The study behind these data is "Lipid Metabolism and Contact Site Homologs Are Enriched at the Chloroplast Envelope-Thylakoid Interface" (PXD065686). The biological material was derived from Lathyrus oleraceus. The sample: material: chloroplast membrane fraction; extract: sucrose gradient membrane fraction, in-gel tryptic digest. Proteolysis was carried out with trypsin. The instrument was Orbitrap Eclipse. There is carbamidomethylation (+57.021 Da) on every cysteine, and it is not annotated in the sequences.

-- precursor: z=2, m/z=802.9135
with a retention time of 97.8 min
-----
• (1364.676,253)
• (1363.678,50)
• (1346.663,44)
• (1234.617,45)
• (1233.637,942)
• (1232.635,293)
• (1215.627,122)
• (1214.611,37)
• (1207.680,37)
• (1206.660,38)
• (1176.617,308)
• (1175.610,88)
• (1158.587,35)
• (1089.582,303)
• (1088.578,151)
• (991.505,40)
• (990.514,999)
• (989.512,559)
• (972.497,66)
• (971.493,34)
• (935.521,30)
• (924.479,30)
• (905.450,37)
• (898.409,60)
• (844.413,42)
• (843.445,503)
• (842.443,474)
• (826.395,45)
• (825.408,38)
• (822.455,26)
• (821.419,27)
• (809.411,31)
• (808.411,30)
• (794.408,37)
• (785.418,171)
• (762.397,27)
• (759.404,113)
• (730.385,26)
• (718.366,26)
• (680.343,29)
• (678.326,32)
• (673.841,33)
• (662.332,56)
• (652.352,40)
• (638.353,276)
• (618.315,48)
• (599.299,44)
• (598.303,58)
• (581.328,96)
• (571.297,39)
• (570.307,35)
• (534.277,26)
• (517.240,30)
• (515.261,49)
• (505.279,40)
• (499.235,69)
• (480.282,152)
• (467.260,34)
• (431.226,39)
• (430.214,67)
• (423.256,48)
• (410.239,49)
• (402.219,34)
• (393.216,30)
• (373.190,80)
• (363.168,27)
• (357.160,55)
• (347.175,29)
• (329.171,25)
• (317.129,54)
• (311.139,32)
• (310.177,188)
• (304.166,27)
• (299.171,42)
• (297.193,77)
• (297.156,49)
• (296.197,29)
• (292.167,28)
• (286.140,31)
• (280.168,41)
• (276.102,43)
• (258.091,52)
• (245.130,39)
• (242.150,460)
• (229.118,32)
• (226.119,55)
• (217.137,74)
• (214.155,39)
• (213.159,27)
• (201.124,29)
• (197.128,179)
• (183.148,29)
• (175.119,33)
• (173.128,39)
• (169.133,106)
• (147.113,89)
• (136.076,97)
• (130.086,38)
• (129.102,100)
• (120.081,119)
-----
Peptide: GALMGSVFGFGTGLYK (confident)
Error: +3.5 ppm | Matched intensity: 48% | Cleavages seen: 13 of 15 | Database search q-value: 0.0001 | Protein: Uncharacterized protein (KIW84_020287, A0A9D4Y4L1) | Location: 47-62 | Neutral mass: 1603.812 Da
Peak identities:
imm(F)	120.081
y1-H2O	129.102
y1-NH3	130.086
imm(Y)	136.076
y1	147.113
a3	214.155
internal-LM-CO	217.137
b3	242.150
internal-LM	245.130
internal-MGS-H2O	258.091
internal-MGS	276.102
y2-H2O	292.167
internal-VFG	304.166
y2	310.177
internal-GFGT	363.168
b4	373.190
a5	402.219
y3	423.256
b5	430.214
y4	480.282
b6-H2O	499.235
b6	517.240
y5	581.328
b7-H2O	598.303
y6	638.353
y7	785.418
precursor-NH3++	794.408
y8-NH3	825.408
y8	842.443
y8 M+1	843.445
y9-H2O	971.493
y9-NH3	972.497
y9	989.512
y10	1088.578
y11-NH3	1158.587
y11	1175.610
y12-H2O	1214.611
y12	1232.635
y13-NH3	1346.663
y13	1363.678